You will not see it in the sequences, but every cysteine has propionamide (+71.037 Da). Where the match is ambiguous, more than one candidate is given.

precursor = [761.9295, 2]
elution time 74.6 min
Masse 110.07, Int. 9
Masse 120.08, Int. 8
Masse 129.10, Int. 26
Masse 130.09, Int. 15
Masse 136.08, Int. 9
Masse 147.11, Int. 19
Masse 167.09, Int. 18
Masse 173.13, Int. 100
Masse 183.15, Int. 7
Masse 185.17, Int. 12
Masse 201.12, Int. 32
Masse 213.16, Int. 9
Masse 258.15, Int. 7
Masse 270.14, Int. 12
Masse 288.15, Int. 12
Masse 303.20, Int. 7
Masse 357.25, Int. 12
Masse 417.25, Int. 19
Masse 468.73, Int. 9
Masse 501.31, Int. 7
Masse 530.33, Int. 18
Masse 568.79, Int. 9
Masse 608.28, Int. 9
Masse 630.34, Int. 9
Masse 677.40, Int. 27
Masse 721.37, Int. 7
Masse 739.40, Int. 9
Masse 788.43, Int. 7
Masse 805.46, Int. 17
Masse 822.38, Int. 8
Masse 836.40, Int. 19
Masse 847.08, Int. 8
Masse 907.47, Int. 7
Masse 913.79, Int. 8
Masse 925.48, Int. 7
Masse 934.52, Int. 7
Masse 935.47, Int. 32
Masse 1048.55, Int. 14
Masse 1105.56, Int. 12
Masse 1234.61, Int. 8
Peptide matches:
#1 VLETELVDHVLQK | 90%
Modifications: none; Bond coverage: 3 of 12; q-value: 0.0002; From protein: eIF-2-alpha kinase GCN2 (EIF2AK4, Q9P2K8); Position in protein: 1477-1489; Species: Homo sapiens; Neutral mass: 1521.844 Da; Residues whose order the peaks leave open: V1-L2, E3-V7, D8-Q12
Ions assigned:
- imm(H), 110.07
- y1-H2O, 129.10
- y1-NH3, 130.09
- y1, 147.11
- a2, 185.17
- b2, 213.16
- y2-NH3, 258.15
- y6, 739.40
- y8-NH3, 934.52

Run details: Organism of origin: Homo sapiens. Experimental condition: material: anti-Flag immunoprecipitate from whole-cell lysate; extract: Flag affinity pull-down, SDS-PAGE gel bands. Digestion protease: trypsin. Recorded with HCD fragmentation (instrument: Q Exactive HF).